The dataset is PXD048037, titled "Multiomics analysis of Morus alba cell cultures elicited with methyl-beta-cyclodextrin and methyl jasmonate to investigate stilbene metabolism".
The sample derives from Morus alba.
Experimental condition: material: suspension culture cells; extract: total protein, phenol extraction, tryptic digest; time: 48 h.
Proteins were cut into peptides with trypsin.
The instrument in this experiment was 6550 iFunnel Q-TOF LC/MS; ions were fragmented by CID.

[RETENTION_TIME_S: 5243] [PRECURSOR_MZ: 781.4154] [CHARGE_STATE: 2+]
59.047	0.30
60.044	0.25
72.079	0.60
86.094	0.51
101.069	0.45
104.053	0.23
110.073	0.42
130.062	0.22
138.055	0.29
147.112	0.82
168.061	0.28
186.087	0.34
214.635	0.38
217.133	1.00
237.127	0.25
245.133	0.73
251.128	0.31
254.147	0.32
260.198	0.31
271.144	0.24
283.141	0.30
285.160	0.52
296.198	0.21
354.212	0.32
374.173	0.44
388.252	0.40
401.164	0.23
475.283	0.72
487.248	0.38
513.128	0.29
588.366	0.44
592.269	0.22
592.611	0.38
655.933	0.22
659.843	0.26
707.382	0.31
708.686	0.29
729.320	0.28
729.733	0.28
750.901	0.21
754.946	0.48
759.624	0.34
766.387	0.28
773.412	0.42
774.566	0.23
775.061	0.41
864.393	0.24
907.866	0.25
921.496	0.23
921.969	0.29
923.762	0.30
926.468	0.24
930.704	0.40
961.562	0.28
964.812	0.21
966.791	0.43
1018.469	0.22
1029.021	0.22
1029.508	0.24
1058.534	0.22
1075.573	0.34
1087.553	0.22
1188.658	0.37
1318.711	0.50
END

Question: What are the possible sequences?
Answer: MIELNEMIISQLK
Est. probability: 90%

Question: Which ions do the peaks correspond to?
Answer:
m/z 60.044: imm S
m/z 86.094: imm L/I
m/z 104.053: imm M
m/z 147.112: y1
m/z 217.133: a2
m/z 245.133: b2
m/z 260.198: y2
m/z 374.173: b3
m/z 388.252: y3
m/z 475.283: y4
m/z 487.248: b4
m/z 588.366: y5
m/z 707.382: y12-NH3++
m/z 1058.534: y9-NH3
m/z 1075.573: y9
m/z 1087.553: b9
m/z 1188.658: y10

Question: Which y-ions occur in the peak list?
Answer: y1, y2, y3, y4, y5, y9 and y10.

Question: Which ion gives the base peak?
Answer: The ion a2 gives the peak at m/z 217.133; it corresponds to the first 2 residues (MI), charge 1+, minus CO.

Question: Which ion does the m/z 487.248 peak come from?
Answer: The signal at m/z 487.248 corresponds to b4, namely the first 4 residues (MIEL), charge 1+.